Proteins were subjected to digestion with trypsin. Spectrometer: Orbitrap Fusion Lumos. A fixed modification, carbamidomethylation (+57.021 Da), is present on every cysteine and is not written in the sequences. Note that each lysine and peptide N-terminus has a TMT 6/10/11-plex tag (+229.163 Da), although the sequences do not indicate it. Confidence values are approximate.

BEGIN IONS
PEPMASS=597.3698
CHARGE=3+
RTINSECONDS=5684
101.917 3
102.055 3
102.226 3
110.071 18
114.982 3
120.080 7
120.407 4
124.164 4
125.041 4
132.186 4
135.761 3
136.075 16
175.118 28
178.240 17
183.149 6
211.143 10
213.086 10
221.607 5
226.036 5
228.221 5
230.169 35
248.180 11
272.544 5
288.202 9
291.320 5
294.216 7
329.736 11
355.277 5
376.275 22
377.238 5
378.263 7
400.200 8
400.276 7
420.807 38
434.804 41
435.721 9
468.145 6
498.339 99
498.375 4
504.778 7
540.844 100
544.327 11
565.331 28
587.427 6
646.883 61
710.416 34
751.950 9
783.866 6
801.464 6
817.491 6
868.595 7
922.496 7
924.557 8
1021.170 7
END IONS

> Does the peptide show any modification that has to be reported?
No reportable modification.

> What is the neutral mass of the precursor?
Neutral mass = 3 × (m/z − 1.00728) = 1789.088 Da.

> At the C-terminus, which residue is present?
R (arginine).

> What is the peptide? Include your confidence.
{"KAPLPDPDPLLR": "99%"}

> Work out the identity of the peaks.
175.118	y(1)
288.202	y(2)
498.339	y(4)
710.416	y(6)
922.496	y(8)
587.427	b(1)
294.216	b(1)^2+
329.736	b(2)^2+
378.263	b(3)^2+
868.595	b(4)
434.804	b(4)^2+
540.844	b(6)^2+
646.883	b(8)^2+
751.950	b(10)^2+
183.149	int. PL-CO
211.143	int. PL
213.086	int. PD
230.169	whole tag

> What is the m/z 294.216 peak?
Identity of m/z 294.216: b(1)^2+ - the first residue (K), charge 2+.